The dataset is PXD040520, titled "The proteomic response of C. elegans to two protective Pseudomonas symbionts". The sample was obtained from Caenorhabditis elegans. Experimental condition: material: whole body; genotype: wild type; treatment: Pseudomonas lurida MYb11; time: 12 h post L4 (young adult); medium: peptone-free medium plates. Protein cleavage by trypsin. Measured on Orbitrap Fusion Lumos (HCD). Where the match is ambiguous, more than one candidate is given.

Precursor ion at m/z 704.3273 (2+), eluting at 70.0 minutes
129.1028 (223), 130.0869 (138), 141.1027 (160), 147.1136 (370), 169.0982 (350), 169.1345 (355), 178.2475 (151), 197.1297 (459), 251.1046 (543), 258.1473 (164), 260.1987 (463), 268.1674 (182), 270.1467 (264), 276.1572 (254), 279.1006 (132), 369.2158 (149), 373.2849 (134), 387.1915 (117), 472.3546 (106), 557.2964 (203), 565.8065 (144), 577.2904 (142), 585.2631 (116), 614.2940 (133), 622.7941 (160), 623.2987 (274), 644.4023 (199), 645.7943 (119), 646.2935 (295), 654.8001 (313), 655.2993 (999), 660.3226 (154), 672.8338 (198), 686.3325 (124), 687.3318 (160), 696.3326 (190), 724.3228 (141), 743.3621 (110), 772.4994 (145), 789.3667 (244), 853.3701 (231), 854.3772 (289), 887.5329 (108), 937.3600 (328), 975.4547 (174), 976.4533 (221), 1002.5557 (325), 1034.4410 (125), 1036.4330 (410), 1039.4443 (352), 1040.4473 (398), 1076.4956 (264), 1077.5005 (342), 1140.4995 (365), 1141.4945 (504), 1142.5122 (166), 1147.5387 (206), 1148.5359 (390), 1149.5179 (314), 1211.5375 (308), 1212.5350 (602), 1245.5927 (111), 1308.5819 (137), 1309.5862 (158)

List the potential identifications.
#1 VPATWEM(+15.99)TAEEK: 99%

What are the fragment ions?
129.1028 y1-18; 130.0869 y1-17; 147.1136 y1; 169.1345 a2; 197.1297 b2; 258.1473 y2-18; 268.1674 b3; 270.1467 internal-PAT; 276.1572 y2; 369.2158 b4; 387.1915 y3-18; 577.2904 y5; 622.7941 y11-64^2+; 645.7943 y11-18^2+; 646.2935 y11-17^2+; 654.8001 y11^2+; 660.3226 y6-64; 724.3228 y6; 789.3667 y7-64; 853.3701 y7; 975.4547 y8-64; 1039.4443 y8; 1040.4473 y8 isotope; 1076.4956 y9-64; 1077.5005 y9-64 isotope; 1140.4995 y9; 1141.4945 y9 isotope; 1147.5387 y10-64; 1211.5375 y10; 1308.5819 y11; 1309.5862 y11 isotope
Further peaks fit a co-eluting peptide: DYQDDKGDVILK/2 at m/z 704.85, with 260.1987 y2; 279.1006 b2; 373.2849 y3; 472.3546 y4; 644.4023 y6; 772.4994 y7; 937.3600 b8; 1002.5557 y9; 1036.4330 b9; 1149.5179 b10